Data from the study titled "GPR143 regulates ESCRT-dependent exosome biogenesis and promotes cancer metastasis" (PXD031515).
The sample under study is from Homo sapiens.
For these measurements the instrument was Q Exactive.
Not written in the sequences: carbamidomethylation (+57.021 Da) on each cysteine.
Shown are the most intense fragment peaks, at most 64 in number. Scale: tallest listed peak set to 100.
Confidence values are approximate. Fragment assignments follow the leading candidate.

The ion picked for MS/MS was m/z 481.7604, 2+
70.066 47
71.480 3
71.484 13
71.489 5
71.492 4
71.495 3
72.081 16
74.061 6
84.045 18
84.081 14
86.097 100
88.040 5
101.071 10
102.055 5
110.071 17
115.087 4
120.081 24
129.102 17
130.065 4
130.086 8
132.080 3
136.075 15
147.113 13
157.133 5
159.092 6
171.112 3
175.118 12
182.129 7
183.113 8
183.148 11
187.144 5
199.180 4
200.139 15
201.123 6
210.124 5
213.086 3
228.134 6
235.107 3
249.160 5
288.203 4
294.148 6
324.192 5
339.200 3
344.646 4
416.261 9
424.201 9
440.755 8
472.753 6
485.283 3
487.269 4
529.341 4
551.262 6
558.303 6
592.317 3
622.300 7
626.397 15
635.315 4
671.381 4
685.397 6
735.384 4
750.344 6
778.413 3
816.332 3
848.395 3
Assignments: y1 (147.113); y2 (294.148); y4 (551.262); y5 (622.300); y6 (735.384); b2 (228.134); y1-H2O (129.102); y1-NH3 (130.086); y4-CH4SO (487.269); y5-CH4SO (558.303); y6-CH4SO (671.381); b2-H2O (210.124); b3-NH3 (324.192); a1 (101.071); a2 (200.139); precursor-H2O 2+ (472.753); immonium V (72.081); immonium Q-NH3 (84.045); immonium K-NH3 (84.081); immonium L/I (86.097); immonium W (159.092)
Top hit: QVLAAWM[+15.9949]K (prob. 0.99)
Precursor mass error: +0.8 ppm
Explained intensity: 47%